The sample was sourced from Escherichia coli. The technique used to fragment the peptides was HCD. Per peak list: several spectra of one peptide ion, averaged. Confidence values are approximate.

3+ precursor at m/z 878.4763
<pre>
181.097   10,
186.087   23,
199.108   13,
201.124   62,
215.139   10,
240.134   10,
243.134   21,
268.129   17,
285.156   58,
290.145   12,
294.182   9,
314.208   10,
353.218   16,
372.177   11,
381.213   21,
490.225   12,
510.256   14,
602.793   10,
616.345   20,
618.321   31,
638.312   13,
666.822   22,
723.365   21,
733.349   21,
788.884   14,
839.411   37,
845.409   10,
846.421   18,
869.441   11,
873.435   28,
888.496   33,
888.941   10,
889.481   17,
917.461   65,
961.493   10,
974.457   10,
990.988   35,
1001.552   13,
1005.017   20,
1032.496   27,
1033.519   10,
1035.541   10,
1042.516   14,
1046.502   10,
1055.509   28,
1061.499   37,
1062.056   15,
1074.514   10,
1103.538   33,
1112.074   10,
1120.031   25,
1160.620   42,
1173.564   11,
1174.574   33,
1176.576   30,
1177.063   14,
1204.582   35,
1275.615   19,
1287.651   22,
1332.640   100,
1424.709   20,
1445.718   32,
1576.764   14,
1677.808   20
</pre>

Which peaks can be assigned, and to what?
616.35 (y5); 845.41 (y7); 974.46 (y8); 1061.50 (y9); 1174.57 (y10); 1287.65 (y11); 1424.71 (y12); 869.44 (y15++); 961.49 (y17++); 1005.02 (y18++); 1112.07 (y20++); 1160.62 (y21++); 201.12 (b2); 314.21 (b3); 917.46 (y16-NH3++)

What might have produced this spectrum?
1. SLLPTLSAIAELHLLSENDAEQLR (prob. 99%)

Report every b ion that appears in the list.
b2 and b3.

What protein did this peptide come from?
Bifunctional glutamine synthetase adenylyltransferase/adenylyl-removing enzyme (glnE, P30870), residues 348 to 371.

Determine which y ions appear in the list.
y5, y7, y8, y9, y10, y11, y12, y15, y17, y18, y20 and y21.